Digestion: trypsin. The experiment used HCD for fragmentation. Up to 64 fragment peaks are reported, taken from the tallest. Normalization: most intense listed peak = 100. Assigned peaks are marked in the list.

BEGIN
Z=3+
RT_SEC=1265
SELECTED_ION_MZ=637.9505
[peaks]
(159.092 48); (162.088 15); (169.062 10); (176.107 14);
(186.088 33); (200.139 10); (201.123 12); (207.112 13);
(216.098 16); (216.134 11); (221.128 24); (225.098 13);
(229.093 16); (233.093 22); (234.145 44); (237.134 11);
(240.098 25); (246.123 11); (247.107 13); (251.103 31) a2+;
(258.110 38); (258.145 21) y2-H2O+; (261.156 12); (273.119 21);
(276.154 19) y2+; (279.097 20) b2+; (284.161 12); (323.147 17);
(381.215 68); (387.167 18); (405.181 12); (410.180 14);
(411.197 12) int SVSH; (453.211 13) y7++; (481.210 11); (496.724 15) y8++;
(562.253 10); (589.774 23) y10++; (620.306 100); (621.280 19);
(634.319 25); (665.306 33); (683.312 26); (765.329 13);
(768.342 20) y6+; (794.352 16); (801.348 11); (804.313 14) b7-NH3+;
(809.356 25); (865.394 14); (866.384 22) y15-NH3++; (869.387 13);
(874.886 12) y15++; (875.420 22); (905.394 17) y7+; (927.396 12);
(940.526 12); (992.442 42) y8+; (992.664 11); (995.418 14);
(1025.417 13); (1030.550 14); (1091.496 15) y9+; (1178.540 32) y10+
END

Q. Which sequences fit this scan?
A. YDNNNLSVSHYDDVEK [high]

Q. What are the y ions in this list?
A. y2, y6, y7, y8, y9, y10 and y15.